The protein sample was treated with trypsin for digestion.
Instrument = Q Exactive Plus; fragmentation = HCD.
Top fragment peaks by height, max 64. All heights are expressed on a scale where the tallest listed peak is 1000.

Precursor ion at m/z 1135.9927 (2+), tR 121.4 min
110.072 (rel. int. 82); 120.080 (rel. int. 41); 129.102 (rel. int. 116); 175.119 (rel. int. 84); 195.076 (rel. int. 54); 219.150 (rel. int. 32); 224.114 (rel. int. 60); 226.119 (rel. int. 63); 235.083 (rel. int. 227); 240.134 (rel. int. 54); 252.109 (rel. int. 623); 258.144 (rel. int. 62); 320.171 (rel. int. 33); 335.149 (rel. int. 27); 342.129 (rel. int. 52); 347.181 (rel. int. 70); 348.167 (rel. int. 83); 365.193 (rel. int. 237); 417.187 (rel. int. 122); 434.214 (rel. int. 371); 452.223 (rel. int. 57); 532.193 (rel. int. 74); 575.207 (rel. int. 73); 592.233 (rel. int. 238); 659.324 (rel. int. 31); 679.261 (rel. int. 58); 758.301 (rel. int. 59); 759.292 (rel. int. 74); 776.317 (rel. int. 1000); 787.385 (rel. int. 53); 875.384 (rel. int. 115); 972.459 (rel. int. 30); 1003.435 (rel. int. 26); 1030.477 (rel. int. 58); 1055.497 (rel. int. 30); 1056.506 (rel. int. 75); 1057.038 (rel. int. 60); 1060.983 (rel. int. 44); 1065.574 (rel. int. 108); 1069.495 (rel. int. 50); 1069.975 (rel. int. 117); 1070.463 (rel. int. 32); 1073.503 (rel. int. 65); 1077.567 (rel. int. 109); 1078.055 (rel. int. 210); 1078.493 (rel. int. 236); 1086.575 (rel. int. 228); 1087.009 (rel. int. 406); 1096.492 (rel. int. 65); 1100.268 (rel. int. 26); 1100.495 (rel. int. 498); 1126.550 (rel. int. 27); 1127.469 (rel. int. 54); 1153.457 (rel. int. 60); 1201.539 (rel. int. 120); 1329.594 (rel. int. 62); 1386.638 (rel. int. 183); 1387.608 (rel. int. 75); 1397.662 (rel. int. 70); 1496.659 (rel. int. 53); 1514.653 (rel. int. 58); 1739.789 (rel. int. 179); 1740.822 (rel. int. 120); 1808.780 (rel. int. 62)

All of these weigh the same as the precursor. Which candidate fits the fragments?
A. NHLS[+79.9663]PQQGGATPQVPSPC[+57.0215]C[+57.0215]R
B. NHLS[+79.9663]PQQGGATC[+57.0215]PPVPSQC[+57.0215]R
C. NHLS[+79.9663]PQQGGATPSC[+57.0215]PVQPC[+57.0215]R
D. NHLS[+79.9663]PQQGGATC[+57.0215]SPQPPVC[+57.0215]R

A.

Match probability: 99%
Matched peaks: {"y6": 776.317, "b2": 252.109, "y9": 1100.495, "parent-98^2+": 1087.009, "b4-98": 434.214, "y4": 592.233, "b3": 365.193, "b2-17": 235.083, "y13": 1386.638, "y16": 1739.789, "y10": 1201.539, "y19-18^2+": 1069.975, "y7": 875.384, "y1": 175.119, "b3-17": 348.167, "Imm-H": 110.072, "b4": 532.193, "y6-17": 759.292, "y4-17": 575.207, "b3-18": 347.181, "b11-98": 1073.503, "int PQ": 226.119, "y12": 1329.594, "a2": 224.114, "y6-18": 758.301, "y5": 679.261, "parent-17^2+": 1127.469, "b7-98": 787.385, "y14-18": 1496.659, "y19-17^2+": 1070.463, "b6-98": 659.324, "b10-98": 972.459, "y2": 335.149, "y8": 1003.435}